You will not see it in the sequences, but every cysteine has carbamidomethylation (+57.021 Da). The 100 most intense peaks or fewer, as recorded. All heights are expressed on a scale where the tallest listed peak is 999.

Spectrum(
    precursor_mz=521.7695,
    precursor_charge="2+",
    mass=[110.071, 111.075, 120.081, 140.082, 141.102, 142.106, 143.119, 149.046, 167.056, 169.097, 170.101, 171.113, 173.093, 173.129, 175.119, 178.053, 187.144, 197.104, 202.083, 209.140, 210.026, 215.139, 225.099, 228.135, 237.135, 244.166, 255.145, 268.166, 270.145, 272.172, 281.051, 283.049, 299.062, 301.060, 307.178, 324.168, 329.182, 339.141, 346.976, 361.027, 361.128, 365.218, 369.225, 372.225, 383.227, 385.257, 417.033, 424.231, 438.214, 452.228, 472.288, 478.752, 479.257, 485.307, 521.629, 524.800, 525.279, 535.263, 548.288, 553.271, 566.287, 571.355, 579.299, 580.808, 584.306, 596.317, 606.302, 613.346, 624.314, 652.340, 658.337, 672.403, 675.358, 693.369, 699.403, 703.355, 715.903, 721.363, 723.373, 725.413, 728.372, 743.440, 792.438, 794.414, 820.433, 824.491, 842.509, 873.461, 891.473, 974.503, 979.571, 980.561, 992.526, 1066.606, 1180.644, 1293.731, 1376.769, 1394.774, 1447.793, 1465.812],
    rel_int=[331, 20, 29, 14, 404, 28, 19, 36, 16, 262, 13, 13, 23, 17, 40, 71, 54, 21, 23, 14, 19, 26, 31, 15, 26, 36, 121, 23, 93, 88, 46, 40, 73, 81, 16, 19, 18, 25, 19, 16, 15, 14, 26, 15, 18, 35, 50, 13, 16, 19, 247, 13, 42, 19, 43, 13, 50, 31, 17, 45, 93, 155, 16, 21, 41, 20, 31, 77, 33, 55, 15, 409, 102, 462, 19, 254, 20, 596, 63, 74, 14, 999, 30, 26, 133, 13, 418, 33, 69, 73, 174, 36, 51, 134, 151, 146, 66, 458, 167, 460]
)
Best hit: NSLDPFPPR - favoured
Peak identities: 175.119 (y1) | 272.172 (y2) | 369.225 (y3) | 613.346 (y5) | 307.178 (y5^2) | 728.372 (y6) | 202.083 (b2) | 255.145 (y2-NH3) | 596.317 (y5-NH3) | 120.081 (F immonium)

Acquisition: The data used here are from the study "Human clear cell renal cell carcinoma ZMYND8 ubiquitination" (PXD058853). The sample comes from Homo sapiens. Sample details: strain: HEK293T; material: cell lysate immunoprecipitate; genotype: overexpression of tagged ZMYND8, ubiquitin and SPOP. The digestion used trypsin. Data were collected on LTQ Orbitrap Elite. Multiply charged fragments may be listed at their singly charged m/z, since the data were charge-deconvoluted.